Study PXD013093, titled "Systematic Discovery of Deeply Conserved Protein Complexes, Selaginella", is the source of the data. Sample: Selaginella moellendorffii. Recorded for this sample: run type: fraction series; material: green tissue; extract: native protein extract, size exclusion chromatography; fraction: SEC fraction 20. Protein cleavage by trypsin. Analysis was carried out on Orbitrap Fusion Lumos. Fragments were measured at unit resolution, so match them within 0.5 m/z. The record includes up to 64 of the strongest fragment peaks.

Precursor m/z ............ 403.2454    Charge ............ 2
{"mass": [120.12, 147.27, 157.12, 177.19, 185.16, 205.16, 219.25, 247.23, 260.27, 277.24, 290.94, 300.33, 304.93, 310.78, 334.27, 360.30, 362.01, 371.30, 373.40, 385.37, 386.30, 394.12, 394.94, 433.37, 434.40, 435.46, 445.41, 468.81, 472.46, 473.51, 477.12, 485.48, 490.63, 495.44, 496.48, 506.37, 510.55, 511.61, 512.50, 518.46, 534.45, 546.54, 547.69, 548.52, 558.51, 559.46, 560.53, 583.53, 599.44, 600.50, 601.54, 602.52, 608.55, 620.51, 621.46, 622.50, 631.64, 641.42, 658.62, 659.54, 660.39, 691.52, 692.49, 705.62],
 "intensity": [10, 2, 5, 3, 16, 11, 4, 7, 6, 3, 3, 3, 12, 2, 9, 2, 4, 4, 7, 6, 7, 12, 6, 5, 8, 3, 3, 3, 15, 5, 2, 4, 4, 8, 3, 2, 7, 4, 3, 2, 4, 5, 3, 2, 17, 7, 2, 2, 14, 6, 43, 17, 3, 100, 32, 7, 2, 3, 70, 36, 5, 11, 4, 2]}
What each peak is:
| m/z | ion |
|---|---|
| 147.27 | y1 +K |
| 260.27 | y2 +L |
| 373.40 | y3 +L |
| 472.46 | y4 +V |
| 601.54 | y5 +E |
| 658.62 | y6 +G |
| 205.16 | b2 +FG |
| 334.27 | b3 +E |
| 433.37 | b4 +V |
| 546.54 | b5 +L |
| 583.53 | y5-H2O |
| 177.19 | a2 |
| 518.46 | a5 |
| 394.12 | prec-H2O++ |
| 473.51 | y4 isotope |
| 602.52 | y5 isotope |
Top candidate: FGEVLLK [0.99]
Theoretical neutral mass: 804.4745 Da
Precursor error: +2.1 ppm
Share of listed intensity explained: 34%
Bond coverage: 6 of 6
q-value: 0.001
Measured neutral mass: 804.476 Da
Order taken from the database: none